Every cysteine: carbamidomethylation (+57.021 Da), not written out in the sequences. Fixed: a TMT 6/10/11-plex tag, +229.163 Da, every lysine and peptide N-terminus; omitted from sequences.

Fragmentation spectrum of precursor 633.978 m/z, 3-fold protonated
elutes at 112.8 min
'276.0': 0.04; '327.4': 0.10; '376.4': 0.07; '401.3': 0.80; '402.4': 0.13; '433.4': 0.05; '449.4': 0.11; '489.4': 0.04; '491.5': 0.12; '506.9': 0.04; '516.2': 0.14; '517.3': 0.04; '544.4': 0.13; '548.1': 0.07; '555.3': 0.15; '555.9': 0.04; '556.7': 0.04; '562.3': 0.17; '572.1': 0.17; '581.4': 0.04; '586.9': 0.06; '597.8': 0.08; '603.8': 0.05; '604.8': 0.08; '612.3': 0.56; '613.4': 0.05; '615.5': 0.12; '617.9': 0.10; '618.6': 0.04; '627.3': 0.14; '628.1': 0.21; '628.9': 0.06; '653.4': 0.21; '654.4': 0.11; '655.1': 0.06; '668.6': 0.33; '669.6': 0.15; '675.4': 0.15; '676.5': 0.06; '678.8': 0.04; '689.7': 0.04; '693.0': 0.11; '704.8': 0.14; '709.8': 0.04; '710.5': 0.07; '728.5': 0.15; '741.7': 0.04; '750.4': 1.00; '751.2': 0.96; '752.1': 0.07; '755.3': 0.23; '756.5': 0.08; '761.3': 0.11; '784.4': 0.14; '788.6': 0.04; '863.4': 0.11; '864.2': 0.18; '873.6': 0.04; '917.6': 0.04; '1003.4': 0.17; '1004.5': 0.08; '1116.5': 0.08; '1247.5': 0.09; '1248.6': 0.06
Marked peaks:
* 401.3 = y3+ +PER
* 516.2 = y4+ +D
* 653.4 = y5+ +H
* 327.4 = y5++
* 784.4 = y6+ +M
* 449.4 = y7++ +L
* 506.9 = y8++ +D
* 586.9 = y9++ +C
* 728.5 = b5+
* 693.0 = b10++
* 750.4 = b11++ +D
* 863.4 = b13++ +PE
* 710.5 = b5-H2O+
* 615.5 = b4+ or b9-H2O++
* 628.1 = p-H2O+++
* 402.4 = y3+ 13C
* 517.3 = y4+ 13C
* 654.4 = y5+ 13C
Peptide candidates:
#1 ALNSLCDLMHDPER (prob. 99%)
Modified residues: only the fixed ones
Chemical formula: C76[13C]4H131N22[15N]O26S2
Monoisotopic mass: 1898.9182 Da
Share of listed intensity explained: 40%
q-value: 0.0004
Protein's organism: Sparus aurata
Stretches of unproven order: A1-L5, P12-E13

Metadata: The sample comes from Sparus aurata. Proteins were digested with trypsin. The data were collected using CID fragmentation. Expect fragment mass errors of up to 0.5 m/z.